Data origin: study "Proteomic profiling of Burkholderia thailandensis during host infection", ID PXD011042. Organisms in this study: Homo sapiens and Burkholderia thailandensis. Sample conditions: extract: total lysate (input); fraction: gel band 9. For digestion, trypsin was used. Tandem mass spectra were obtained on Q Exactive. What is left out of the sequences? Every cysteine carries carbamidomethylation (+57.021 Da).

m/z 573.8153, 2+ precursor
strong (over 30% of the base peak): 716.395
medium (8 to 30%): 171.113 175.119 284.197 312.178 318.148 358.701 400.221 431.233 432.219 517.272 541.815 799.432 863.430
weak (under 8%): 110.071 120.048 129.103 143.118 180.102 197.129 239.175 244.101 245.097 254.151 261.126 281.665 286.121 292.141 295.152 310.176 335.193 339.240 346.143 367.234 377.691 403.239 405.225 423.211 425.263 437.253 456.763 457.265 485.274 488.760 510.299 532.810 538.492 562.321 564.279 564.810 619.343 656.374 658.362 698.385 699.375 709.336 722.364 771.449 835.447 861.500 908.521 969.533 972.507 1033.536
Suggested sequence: IGIM(+15.99)PGHIHR
Posterior probability: 99%
Modifications: oxidation on M4 | Chemical formula: C50H83N17O12S | Monoisotopic mass: 1145.6128 Da | Precursor error: +2.8 ppm | Intensity explained: 86% | Cleavages seen: 9 of 9 | Protein: Succinate--CoA ligase [ADP-forming] subunit alpha (sucD, A0AAW9CY22) | Observed mass: 1145.616 Da | Order not fixed by the main ion series: none
Explained peaks: 175.119 y1, 312.178 y2, 425.263 y3, 562.321 y4, 619.343 y5, 310.176 y5(2+), 716.395 y6, 358.701 y6(2+), 863.430 y7, 432.219 y7(2+), 488.760 y8(2+), 1033.536 y9, 517.272 y9(2+), 171.113 b2, 284.197 b3, 431.233 b4, 722.364 b7, 835.447 b8, 972.507 b9, 295.152 y2-NH3, 699.375 y6-NH3, 799.432 y7-CH4SO, 400.221 y7-CH4SO(2+), 456.763 y8-CH4SO(2+), 969.533 y9-CH4SO, 485.274 y9-CH4SO(2+), 367.234 b4-CH4SO, 771.449 b8-CH4SO, 143.118 a2, 403.239 a4, 541.815 precursor-CH4SO(2+), 564.810 precursor-H2O(2+), 245.097 internal-M(+15.99)P, 261.126 internal-IM(+15.99), 292.141 internal-PGH, 318.148 internal-GIM(+15.99), 405.225 internal-PGHI, 110.071 immonium H, 457.265 y8-CH4SO(2+) 13C